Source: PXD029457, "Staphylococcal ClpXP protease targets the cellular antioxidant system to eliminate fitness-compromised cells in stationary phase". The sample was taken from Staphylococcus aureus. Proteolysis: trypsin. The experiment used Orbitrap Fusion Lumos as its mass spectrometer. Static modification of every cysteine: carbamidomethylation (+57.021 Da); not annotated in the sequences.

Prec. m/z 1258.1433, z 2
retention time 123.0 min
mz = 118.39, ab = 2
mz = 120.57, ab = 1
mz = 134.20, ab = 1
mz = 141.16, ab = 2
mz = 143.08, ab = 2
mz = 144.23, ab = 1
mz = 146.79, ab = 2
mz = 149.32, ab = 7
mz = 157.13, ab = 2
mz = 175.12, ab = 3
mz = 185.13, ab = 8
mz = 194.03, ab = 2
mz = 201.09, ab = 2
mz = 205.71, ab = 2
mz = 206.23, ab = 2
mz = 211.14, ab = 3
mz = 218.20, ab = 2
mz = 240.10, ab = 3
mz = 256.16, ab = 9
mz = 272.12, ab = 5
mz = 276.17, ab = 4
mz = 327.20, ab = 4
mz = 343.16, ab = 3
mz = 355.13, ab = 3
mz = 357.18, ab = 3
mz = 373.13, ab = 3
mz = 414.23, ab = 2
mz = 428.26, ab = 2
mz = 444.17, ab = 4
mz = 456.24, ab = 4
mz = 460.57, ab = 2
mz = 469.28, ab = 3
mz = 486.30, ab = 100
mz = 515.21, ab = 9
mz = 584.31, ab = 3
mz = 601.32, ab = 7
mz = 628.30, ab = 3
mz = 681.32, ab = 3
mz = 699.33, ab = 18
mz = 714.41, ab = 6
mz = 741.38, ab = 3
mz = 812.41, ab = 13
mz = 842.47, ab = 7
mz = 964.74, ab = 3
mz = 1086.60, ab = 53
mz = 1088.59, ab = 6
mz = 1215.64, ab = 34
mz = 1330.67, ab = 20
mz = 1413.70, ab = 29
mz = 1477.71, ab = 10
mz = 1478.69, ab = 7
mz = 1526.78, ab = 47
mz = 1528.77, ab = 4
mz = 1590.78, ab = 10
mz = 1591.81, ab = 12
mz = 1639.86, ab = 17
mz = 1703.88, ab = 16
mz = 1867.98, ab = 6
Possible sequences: {"ALAAEQDIILM(ox)DEPFGALDPITR": "99%"}
Elemental formula: C111H179N27O37S
Error: +1.8 ppm
Share of listed intensity explained: 83%
Bonds covered: 16 of 22
Measured neutral mass: 2514.272 Da
Fragment annotation: 143.08: int(AA); 157.13: a2; 175.12: y1; 185.13: b2; 201.09: int(AE); 211.14: int(PI); 256.16: b3; 272.12: int(AAE); 276.17: y2; 327.20: b4; 355.13: int(EQD-H2O); 357.18: int(QDI); 373.13: int(EQD); 444.17: int(AEQD); 456.24: b5; 469.28: y4-NH3; 486.30: y4; 681.32: b7-H2O; 699.33: b7; 714.41: y6; 812.41: b8; 842.47: y8; 1086.60: y10; 1215.64: y11; 1330.67: y12; 1413.70: y13-CH4SO; 1477.71: y13; 1526.78: y14-CH4SO; 1590.78: y14; 1639.86: y15-CH4SO; 1703.88: y15; 1867.98: y17-CH4SO